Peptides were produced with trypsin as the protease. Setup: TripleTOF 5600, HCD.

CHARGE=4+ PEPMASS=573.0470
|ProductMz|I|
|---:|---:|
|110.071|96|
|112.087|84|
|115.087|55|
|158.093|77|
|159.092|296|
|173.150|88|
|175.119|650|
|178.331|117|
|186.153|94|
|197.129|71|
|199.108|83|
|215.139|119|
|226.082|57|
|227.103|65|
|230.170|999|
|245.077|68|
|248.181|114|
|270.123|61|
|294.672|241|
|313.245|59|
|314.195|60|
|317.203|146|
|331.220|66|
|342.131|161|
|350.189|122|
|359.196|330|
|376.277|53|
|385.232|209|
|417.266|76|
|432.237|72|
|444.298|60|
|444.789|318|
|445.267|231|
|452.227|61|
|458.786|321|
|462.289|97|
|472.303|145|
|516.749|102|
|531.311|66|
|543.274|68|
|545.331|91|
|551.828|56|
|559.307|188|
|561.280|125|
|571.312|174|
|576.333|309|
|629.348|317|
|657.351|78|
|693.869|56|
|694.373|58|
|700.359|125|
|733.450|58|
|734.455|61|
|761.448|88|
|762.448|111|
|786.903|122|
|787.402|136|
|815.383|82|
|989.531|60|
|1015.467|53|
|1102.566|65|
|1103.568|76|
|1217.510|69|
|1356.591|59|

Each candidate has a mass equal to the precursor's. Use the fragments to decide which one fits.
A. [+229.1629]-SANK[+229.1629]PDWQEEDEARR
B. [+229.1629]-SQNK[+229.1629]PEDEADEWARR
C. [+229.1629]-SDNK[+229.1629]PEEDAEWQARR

[+229.1629]-SQNK[+229.1629]PEDEADEWARR, option B. Matches among the b and y ions: 4 for A, 13 for B and 5 for C.

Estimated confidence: very strong, 99%
Assignments: 112.087 is imm. R-17 | 158.093 is y1-17 | 159.092 is imm. W | 175.119 is y1 | 199.108 is int PE-28 | 227.103 is int PE | 230.170 is whole tag | 245.077 is int ED | 294.672 is y4(2+) | 314.195 is y2-17 | 317.203 is b1 | 331.220 is y2 | 342.131 is int PED | 350.189 is y5-18(2+) | 359.196 is y5(2+) | 385.232 is y3-17 | 417.266 is a2 | 445.267 is b2 | 452.227 is y7(2+) | 458.786 is b4(2+) | 516.749 is y8(2+) | 531.311 is a3 | 559.307 is b3 | 571.312 is y4-17 | 629.348 is b7(2+) | 693.869 is b8(2+) | 694.373 is b8(2+) 13C | 700.359 is y5-17 | 786.903 is b10(2+) | 787.402 is b10(2+) 13C | 815.383 is y6-17 | 1015.467 is y8-17 | 1356.591 is y11-17